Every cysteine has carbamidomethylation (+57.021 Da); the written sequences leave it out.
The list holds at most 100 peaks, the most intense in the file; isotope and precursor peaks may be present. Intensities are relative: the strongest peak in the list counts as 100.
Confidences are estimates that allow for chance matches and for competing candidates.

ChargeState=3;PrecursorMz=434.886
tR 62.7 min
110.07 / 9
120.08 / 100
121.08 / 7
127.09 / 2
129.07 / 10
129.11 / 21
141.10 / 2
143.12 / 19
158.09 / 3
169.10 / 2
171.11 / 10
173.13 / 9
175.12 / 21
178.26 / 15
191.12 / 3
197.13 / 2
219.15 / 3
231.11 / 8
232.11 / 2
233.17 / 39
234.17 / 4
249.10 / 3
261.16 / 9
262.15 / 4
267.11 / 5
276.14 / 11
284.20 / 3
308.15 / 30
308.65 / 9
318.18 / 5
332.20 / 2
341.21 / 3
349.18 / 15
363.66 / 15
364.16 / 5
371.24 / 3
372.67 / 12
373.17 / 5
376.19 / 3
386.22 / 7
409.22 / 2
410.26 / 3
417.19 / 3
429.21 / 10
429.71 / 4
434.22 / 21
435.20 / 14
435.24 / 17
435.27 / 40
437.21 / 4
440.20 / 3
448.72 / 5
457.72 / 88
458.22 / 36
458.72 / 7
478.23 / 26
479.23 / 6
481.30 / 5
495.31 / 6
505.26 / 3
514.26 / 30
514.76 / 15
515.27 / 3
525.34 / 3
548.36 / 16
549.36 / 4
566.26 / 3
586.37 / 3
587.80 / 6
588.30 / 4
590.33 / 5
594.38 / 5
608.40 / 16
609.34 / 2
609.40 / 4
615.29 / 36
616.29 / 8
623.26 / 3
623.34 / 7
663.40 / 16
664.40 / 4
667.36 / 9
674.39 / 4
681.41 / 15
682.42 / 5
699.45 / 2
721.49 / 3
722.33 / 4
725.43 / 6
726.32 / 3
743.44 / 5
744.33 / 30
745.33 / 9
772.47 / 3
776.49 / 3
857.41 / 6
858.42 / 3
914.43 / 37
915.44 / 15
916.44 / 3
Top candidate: GAFIGLEHESSR
ID confidence: confident, 99%
Modifications: none
Chemical formula: C56H87N17O19
Calculated mass: 1301.6364 Da
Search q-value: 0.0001
Protein match: Xylulose kinase (xylBch, Q2K432)
Taxon: Rhizobium etli
Order not fixed by the main ion series: G1-A2
Fragment annotation:
immonium H	110.07
immonium F	120.08
immonium F iso1	121.08
b2	129.07
int IG-CO	143.12
y1-NH3	158.09
int IG	171.11
y1	175.12
int FI-CO	233.17
int FI-CO iso1	234.17
int EH-H2O	249.10
int FI	261.16
y2	262.15
int EH	267.11
b3	276.14
int IGL	284.20
y5++	308.15
y5++ iso1	308.65
int FIG	318.18
y3	349.18
y6-H2O++	363.66
y6-H2O++ iso1	364.16
y6++	372.67
y6++ iso1	373.17
y7++	429.21
y7++ iso1	429.71
int GLEH	437.21
y8-H2O++	448.72
y8++	457.72
y8++ iso1	458.22
y8++ iso2	458.72
y4	478.23
y4 iso1	479.23
y9-H2O++	505.26
y9++	514.26
y9++ iso1	514.76
y9++ iso2	515.27
y10++	587.80
y10++ iso1	588.30
y5	615.29
y5 iso1	616.29
y6-H2O	726.32
y6	744.33
y6 iso1	745.33
y7	857.41
y7 iso1	858.42
y8	914.43
y8 iso1	915.44
y8 iso2	916.44

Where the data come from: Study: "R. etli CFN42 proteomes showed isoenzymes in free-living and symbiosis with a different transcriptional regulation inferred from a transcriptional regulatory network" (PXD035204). The sample is from Rhizobium etli CFN 42. Cells lysed in urea/CHAPS, reduced, alkylated with IAA, ethanol-precipitated, lysines chemically acetylated, trypsin-digested, SDC removed; nano-LC-MS/MS on Orbitrap, MaxQuant label-free identification. For digestion, trypsin was used. Measured on LTQ (HCD).